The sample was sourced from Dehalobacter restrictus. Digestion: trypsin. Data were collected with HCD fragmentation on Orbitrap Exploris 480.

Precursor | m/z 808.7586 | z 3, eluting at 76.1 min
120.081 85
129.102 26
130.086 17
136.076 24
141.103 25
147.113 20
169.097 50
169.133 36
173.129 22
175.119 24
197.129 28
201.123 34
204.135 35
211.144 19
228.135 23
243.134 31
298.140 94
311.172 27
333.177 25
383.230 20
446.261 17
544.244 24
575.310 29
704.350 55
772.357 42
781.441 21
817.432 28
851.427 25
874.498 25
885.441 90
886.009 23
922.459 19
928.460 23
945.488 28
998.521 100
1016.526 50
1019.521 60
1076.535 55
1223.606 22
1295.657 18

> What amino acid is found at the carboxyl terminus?
Residue: lysine (K).

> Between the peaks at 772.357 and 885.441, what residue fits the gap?
With a residue mass of 113.084, leucine or isoleucine (L/I) matches the gap of 113.084.

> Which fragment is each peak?
y(1) at 147.113, y(2) at 204.135, y(3) at 333.177, y(4) at 446.261, y(5) at 575.310, y(6) at 704.350, y(7) at 817.432, y(8) at 945.488, y(9) at 1016.526, b(2) at 211.144, b(5) at 544.244, b(7) at 772.357, b(8) at 885.441, b(9) at 998.521, b(12) at 1295.657, y(1)-H2O at 129.102, y(1)-NH3 at 130.086, y(8)-NH3 at 928.460, internal PA-CO at 141.103, internal PA at 169.097, internal EL at 243.134, internal PAE at 298.140

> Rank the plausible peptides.
IPEGM(ox)IDLLPAELAQLEELEGK
Confidence: confident, 99%

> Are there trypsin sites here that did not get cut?
No missed cleavages.